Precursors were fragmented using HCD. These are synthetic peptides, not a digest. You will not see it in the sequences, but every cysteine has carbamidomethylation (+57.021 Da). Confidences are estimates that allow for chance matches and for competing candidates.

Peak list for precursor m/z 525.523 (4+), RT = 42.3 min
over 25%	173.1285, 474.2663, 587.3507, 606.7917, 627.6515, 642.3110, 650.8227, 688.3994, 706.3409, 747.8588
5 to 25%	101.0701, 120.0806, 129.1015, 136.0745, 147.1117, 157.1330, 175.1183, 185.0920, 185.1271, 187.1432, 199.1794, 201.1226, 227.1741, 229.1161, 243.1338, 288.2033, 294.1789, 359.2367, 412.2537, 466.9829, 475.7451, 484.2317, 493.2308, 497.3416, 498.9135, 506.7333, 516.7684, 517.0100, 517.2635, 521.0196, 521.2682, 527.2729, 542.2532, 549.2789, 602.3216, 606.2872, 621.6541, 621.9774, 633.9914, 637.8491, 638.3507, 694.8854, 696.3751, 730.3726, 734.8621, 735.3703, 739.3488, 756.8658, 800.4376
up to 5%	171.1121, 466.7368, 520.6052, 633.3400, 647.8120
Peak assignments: 175.1183 y1 +R, 288.2033 y2 +I, 359.2367 y3 +A, 474.2663 y4 +D, 587.3507 y5 +L, 294.1789 y5++, 201.1226 b2 +SL, 475.7451 b8++, 549.2789 b9++ +F, 606.7917 b10++ +D, 642.3110 b11++ +A, 706.3409 b12++ +Q, 756.8658 b13++ +T, 466.7368 b8-H2O++, 747.8588 b13-H2O++, 173.1285 a2, 521.0196 precursor-H2O++++, 521.2682 precursor-NH3++++, 157.1330 int(AI-CO), 185.1271 int(AI), 229.1161 int(LD), 101.0701 imm(Q), 120.0806 imm(F)
What it could be:
  SLPRPHDFFDAQTLDAIR [firm]
Mods: none
Formula: C94H143N27O28
Calculated mass: 2098.0596 Da
Explained intensity: 54%
Precursor neutral mass: 2098.063 Da